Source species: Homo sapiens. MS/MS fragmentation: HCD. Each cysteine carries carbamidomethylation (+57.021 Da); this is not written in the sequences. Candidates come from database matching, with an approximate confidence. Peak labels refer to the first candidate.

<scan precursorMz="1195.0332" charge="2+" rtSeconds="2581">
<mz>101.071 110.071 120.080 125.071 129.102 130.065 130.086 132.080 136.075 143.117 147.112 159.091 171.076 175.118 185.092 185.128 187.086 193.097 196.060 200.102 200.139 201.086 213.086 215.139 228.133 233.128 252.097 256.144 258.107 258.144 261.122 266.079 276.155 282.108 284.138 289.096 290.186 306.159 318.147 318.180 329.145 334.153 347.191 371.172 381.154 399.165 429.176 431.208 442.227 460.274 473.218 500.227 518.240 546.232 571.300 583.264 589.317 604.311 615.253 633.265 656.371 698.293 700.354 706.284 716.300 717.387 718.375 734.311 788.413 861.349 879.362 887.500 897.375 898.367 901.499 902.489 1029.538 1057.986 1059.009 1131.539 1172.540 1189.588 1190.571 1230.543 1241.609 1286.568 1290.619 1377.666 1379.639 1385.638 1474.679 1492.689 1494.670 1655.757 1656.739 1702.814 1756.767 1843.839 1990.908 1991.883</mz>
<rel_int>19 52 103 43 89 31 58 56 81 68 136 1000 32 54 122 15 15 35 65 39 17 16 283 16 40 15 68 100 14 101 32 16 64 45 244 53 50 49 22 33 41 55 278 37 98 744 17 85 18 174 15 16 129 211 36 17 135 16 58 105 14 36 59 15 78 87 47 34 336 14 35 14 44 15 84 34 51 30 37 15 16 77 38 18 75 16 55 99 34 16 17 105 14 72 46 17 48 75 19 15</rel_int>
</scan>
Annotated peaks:
* 147.112 = y1
* 276.155 = y2
* 347.191 = y3
* 460.274 = y4
* 589.317 = y5
* 788.413 = y7
* 901.499 = y8
* 1189.588 = y10
* 1377.666 = y12
* 1492.689 = y13
* 1655.757 = y14
* 1843.839 = y16
* 1990.908 = y17
* 213.086 = b2
* 399.165 = b3
* 546.232 = b4
* 633.265 = b5
* 734.311 = b6
* 897.375 = b7
* 129.102 = y1-H2O
* 130.086 = y1-NH3
* 258.144 = y2-H2O
* 700.354 = y6-NH3
* 1474.679 = y13-H2O
* 381.154 = b3-H2O
* 615.253 = b5-H2O
* 716.300 = b6-H2O
* 879.362 = b7-H2O
* 185.092 = a2
* 371.172 = a3
* 518.240 = a4
* 185.128 = int. IA
* 200.102 = int. AQ
* 201.086 = int. AE
* 256.144 = int. PW-CO
* 258.107 = int. QE
* 284.138 = int. PW
* 289.096 = int. CQ
* 306.159 = int. WF-CO
* 329.145 = int. AQE
* 334.153 = int. WF
* 431.208 = int. PWF
* 442.227 = int. IAQE
* 473.218 = int. CQIA
* 101.071 = immonium Q
* 120.080 = immonium F
* 136.075 = immonium Y
* 159.091 = immonium W
Best candidate: DPWFSTYDSTCQIAQEIAEK 99%
Modifications: only the fixed ones
Theoretical neutral mass: 2388.0580 Da
Matched intensity: 77%
From protein: Syntaxin-8 (STX8, Q9UNK0)
Protein positions: 4-23
Observed mass: 2388.052 Da